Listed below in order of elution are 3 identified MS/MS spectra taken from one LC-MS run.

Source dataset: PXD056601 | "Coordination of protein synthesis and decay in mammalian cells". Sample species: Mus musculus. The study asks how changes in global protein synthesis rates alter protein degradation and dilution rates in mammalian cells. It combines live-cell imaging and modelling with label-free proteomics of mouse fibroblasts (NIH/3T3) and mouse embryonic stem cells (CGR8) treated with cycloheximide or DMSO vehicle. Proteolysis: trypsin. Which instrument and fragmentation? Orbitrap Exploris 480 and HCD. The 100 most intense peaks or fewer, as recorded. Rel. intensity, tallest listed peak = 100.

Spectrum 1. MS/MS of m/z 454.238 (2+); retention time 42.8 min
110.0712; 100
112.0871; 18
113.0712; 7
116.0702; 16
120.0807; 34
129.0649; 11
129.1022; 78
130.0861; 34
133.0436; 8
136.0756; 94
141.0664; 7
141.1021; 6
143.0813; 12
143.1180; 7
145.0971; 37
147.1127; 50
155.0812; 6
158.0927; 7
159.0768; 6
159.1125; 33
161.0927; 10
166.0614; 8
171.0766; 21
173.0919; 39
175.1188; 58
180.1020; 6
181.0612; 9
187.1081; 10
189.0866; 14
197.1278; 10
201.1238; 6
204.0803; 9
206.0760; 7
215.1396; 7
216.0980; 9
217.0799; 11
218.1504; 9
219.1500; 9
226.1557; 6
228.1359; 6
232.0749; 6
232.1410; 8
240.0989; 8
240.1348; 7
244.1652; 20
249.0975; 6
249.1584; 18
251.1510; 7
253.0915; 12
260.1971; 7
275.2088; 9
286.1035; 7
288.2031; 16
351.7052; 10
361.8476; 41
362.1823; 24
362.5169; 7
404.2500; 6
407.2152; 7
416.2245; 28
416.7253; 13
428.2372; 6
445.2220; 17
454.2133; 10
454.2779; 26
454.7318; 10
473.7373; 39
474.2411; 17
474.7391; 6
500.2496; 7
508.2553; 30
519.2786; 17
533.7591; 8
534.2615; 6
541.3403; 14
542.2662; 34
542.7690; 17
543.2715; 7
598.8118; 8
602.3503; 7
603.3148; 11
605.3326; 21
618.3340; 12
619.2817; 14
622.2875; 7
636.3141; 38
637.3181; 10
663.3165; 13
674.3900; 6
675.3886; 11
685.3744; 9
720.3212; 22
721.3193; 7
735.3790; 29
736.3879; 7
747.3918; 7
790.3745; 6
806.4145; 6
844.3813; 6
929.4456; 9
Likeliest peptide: TAVQTTMR, confident
Calculated mass: 906.4593 Da | Bonds covered: 5 of 7 | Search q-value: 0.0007 | Order not fixed by the main ion series: T5-M7
Peak identities: immonium R-17 112.09, a_2 145.10, b_2-18 155.08, y_1-17 158.09, b_2 173.09, y_1 175.12, a_3 244.17, y_4 508.26, y_5-17 619.28, y_5 636.31, y_5 13C 637.32, y_6 735.38, y_6 13C 736.39, y_7 806.41

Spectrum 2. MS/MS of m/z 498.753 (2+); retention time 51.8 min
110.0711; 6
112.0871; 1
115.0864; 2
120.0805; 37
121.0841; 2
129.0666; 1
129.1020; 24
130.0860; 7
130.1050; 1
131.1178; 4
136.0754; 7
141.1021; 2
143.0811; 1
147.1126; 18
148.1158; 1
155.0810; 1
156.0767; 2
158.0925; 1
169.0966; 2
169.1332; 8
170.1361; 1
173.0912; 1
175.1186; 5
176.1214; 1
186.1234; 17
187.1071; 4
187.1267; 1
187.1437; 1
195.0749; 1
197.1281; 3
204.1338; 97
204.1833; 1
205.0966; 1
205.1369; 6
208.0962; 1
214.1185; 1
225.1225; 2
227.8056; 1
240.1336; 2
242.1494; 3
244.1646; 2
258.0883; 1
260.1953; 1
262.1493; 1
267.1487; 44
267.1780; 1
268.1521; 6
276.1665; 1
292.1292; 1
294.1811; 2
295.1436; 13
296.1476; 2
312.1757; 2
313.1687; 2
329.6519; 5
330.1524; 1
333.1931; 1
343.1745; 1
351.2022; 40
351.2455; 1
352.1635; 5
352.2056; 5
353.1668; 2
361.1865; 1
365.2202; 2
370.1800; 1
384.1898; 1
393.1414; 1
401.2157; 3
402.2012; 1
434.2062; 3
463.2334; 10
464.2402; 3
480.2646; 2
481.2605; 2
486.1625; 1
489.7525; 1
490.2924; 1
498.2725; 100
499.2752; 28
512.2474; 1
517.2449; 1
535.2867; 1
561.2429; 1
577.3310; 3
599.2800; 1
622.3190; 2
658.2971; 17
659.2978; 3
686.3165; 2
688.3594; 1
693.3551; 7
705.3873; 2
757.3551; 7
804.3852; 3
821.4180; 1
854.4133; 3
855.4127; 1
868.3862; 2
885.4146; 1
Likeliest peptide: AAPVPC[Carbamidomethyl]PER, probable
Calculated mass: 995.4859 Da | Bonds covered: 7 of 8 | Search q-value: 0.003 | Order not fixed by the main ion series: P7-E8
Peak identities: immonium R-17 112.09, a_2 115.09, b_2 143.08, y_1-17 158.09, y_1 175.12, y_1 13C 176.12, b_3 240.13, y_5(2+) 329.65, y_5(2+) 13C 330.15, y_6-18(2+) 370.18, y_3-17 384.19, y_3 401.22, y_8(2+) 463.23, y_4 561.24, y_5 658.30, y_5 13C 659.30, y_6 757.36, y_7 854.41, y_7 13C 855.41

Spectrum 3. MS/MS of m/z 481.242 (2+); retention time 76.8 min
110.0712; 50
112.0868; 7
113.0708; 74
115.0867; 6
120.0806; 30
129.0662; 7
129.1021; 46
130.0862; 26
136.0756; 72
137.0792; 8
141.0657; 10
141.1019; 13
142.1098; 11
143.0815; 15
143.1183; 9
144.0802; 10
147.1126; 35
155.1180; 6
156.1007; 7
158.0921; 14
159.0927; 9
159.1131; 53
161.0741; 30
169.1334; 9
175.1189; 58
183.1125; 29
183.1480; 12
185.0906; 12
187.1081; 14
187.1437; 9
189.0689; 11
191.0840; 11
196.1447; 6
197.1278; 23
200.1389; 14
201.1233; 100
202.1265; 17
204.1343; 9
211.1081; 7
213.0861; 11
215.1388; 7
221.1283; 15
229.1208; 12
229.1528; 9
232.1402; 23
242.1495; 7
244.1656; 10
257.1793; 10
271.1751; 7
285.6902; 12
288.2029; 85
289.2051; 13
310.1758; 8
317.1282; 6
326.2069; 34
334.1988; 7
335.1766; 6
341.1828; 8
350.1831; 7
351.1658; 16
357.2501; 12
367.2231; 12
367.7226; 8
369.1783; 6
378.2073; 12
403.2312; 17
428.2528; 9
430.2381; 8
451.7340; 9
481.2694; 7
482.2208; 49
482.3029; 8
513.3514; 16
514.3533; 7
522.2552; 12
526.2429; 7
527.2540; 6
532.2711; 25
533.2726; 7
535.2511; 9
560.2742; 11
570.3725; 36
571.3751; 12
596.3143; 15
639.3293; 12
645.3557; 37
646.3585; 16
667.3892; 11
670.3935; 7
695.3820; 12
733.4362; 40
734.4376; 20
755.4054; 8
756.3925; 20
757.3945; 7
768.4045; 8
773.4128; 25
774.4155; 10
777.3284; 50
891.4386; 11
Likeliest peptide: GMQLEDLR, confident
Calculated mass: 960.4699 Da | Bonds covered: 6 of 7 | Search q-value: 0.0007 | Order not fixed by the main ion series: G1-M2
Peak identities: immonium R-17 112.09, y_1-17 158.09, a_2 161.07, y_1 175.12, b_2 189.07, y_2-17 271.18, y_2 288.20, y_2 13C 289.21, b_3 317.13, y_6-18(2+) 378.21, y_3 403.23, y_4 532.27, y_4 13C 533.27, y_5 645.36, y_5 13C 646.36, y_6-18 755.41, y_6-17 756.39, y_6-17 13C 757.39, y_6 773.41, y_6 13C 774.42